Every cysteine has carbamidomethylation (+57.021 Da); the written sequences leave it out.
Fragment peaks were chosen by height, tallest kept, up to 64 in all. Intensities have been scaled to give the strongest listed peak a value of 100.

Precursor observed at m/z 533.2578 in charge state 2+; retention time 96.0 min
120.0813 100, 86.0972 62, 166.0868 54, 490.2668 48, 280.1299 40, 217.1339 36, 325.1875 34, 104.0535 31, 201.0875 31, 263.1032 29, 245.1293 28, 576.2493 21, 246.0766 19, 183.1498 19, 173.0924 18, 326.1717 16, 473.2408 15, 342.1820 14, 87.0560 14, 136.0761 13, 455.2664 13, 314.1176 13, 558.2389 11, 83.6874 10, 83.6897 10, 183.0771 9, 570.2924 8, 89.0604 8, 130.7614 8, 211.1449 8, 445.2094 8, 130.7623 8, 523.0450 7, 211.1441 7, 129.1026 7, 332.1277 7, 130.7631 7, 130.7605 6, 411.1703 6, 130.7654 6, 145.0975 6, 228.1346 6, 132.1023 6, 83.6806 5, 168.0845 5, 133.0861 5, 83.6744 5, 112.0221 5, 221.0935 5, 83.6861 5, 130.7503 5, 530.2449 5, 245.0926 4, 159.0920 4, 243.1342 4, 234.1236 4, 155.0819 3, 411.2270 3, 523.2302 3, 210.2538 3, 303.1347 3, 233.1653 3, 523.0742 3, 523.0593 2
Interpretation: EAMPFPLNF (confidence 99%)
Modifications: none
Error: +0.9 ppm
Bond coverage: 5 of 8
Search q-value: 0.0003
Protein: Metaxin-1 (MTX1, Q13505)
Position in protein: 278-286
Protein's organism: Homo sapiens
Order not fixed by the main ion series: E1-A2, P4-F5, P6-L7
Peak labels: 120.08 (F immonium), 86.10 (L/I immonium), 166.09 (y1), 490.27 (y4), 280.13 (y2), 217.13 (internal PF-CO), 325.19 (internal PLN), 104.05 (M immonium), 201.09 (b2), 263.10 (y2-NH3), 245.13 (internal PF), 576.25 (b5), 183.15 (internal PL-CO), 173.09 (a2), 473.24 (y4-NH3), 342.18 (internal PFP), 87.06 (N immonium), 455.27 (internal PFPL), 314.12 (b3-H2O), 558.24 (b5-H2O), 183.08 (b2-H2O), 211.14 (internal PL), 332.13 (b3), 411.17 (b4-H2O), 228.13 (internal LN)

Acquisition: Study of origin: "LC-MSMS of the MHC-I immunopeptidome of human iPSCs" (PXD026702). organism=Homo sapiens. The peptides were not produced by a protease digestion step. These spectra were measured on Q Exactive HF.